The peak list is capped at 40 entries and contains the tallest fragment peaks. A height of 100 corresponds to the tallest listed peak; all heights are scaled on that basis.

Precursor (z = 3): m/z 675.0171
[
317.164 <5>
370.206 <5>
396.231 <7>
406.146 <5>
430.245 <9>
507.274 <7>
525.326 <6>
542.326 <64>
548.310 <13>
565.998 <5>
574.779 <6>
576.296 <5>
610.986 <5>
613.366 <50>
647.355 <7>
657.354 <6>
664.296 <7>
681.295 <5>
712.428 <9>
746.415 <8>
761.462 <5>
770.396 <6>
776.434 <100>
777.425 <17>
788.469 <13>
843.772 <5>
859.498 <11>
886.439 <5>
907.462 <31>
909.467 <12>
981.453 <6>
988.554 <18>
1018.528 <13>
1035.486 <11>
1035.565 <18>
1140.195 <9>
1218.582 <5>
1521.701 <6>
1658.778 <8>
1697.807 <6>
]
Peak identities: y7 = 776.434; y5 = 542.326; y6 = 613.366; y8 = 907.462; b9 = 988.554; b7 = 788.469; b8 = 859.498; y15 = 1697.807; b6-H2O = 657.354; y11-NH3 = 1218.582
Proposed sequence: IVIFSDLAEQMYAPNAIK
Posterior probability: 90%
PTMs: none; Formula: C93H147N21O27S; Theoretical neutral mass: 2022.0496 Da; Error: -9.9 ppm; Share of listed intensity explained: 57%; Bonds covered: 8 of 17; Stretches of unproven order: I1-I3, F4-L7, P14-K18

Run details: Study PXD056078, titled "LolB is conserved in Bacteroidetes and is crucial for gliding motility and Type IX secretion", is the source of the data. The sample analysed here came from Flavobacterium johnsoniae. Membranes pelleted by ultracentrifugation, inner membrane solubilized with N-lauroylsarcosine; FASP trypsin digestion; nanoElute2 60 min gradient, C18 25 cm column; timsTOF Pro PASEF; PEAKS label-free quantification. The proteins had been digested by trypsin. Instrument used: timsTOF Pro.